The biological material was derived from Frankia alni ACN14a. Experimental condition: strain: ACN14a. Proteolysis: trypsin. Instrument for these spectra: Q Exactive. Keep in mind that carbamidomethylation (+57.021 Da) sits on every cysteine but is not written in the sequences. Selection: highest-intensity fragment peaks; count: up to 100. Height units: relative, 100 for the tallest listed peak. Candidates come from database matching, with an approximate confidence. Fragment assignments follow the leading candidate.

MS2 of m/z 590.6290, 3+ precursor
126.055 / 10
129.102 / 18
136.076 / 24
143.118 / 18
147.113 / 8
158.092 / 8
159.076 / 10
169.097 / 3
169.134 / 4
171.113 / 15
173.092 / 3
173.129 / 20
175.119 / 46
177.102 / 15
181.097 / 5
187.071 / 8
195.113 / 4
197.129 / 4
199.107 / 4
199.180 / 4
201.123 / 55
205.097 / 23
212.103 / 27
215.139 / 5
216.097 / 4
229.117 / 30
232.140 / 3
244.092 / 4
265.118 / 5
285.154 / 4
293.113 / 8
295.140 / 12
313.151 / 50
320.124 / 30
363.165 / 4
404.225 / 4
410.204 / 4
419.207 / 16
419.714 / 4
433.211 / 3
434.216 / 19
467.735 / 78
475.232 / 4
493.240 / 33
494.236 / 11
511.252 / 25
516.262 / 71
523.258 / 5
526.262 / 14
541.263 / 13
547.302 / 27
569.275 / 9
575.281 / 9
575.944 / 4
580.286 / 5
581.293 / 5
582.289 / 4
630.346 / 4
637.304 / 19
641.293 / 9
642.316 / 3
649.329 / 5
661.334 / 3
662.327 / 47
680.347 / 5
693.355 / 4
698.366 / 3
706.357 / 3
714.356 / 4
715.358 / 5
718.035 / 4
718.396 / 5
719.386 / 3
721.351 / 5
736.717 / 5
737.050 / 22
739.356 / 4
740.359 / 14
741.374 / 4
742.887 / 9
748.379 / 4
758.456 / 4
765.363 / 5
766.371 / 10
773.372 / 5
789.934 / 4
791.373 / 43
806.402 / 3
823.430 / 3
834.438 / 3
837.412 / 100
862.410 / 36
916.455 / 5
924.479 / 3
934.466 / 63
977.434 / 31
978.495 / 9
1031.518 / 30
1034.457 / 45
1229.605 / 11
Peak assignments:
m/z 526.262: y(4)
m/z 641.293: y(5)
m/z 740.359: y(6)
m/z 837.412: y(7)
m/z 419.207: y(7)²⁺
m/z 934.466: y(8)
m/z 467.735: y(8)²⁺
m/z 1031.518: y(9)
m/z 516.262: y(9)²⁺
m/z 1229.605: y(11)
m/z 229.117: b(2)
m/z 541.263: b(5)
m/z 739.356: b(7)
m/z 410.204: y(7)-H2O²⁺
m/z 523.258: b(5)-H2O
m/z 721.351: b(7)-H2O
m/z 201.123: a(2)
m/z 295.140: int. PNT-H2O
m/z 313.151: int. PNT
m/z 511.252: int. PNTPT
m/z 136.076: Imm-Y
Candidates, best first:
- VEPNTPTPPPVDRYTS: confident
Elemental formula: C78H120N20O27 | Theoretical neutral mass: 1768.8632 Da | Explained intensity: 43% | Protein: Glutamate binding protein of ABC transporter system (FRAAL5714, Q0RDX0) | Location: 315-330 | Neutral mass: 1768.865 Da | Order not shown by the fragments: V1-E2, P3-T5, P6-T7, R13-S16